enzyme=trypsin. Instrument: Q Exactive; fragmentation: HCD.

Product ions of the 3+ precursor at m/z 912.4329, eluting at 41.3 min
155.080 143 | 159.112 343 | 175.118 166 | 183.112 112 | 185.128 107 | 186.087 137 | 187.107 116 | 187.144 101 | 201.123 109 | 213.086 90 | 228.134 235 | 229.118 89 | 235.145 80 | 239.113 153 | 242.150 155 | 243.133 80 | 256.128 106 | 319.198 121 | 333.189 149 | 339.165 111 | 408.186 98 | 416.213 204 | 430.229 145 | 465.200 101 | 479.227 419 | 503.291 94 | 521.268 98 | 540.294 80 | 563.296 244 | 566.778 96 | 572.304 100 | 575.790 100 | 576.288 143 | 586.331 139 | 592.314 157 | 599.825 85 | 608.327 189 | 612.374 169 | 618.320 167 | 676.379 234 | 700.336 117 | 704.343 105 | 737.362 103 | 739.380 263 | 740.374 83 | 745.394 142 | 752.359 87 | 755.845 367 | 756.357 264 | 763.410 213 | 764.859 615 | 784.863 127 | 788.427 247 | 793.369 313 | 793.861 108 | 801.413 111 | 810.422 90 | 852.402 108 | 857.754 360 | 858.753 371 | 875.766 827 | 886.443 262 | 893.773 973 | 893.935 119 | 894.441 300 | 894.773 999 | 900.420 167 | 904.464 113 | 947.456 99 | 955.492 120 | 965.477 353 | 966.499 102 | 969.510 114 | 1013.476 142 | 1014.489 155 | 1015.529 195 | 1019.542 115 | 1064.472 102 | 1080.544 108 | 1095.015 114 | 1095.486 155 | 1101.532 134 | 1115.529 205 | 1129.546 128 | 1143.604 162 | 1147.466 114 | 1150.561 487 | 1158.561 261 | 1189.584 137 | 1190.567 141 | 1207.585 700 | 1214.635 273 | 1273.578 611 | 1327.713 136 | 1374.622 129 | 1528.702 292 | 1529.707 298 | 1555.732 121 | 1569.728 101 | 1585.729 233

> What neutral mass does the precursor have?
First m/z − 1.00728, then × 3: 2734.277 Da.

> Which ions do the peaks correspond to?
319.198 y3 +TAK, 479.227 y4 +C(cam), 592.314 y5 +I, 739.380 y6 +F, 886.443 y7 +F, 1014.489 y8 +Q, 1101.532 y9 +S, 1158.561 y10 +G, 1273.578 y11 +N(deam), 1374.622 y12 +T, 1528.702 y14 +PG, 764.859 y14(2+), 1585.729 y15 +G, 793.369 y15(2+), 239.113 b2 +HT, 563.296 b6, 676.379 b7 +L, 763.410 b8 +S, 894.441 b9 +M, 965.477 b10 +A, 1150.561 b12 +NA, 575.790 b12(2+), 1207.585 b13 +G, 201.123 y2-NH3, 755.845 y14-H2O(2+), 756.357 y14-NH3(2+), 784.863 y15-NH3(2+), 745.394 b8-H2O, 566.778 b12-H2O(2+), 1189.584 b13-H2O, 1190.567 b13-NH3, 852.402 b19-H2O(2+), 155.080 int(GP), 186.087 int(AN), 256.128 int(TGP), 576.288 b12(2+) isotope, 1529.707 y14 isotope

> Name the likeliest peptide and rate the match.
HTGPGILSMANAGPGTN(deam)GSQFFIC(cam)TAK (0.99)

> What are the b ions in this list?
b2, b6, b7, b8, b9, b10, b12 and b13.

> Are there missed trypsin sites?
Count: 0.

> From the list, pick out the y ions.
y3, y4, y5, y6, y7, y8, y9, y10, y11, y12, y14 and y15.

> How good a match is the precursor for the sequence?
Taking 912.4354 as the calculated m/z, the error equals -2.7 ppm.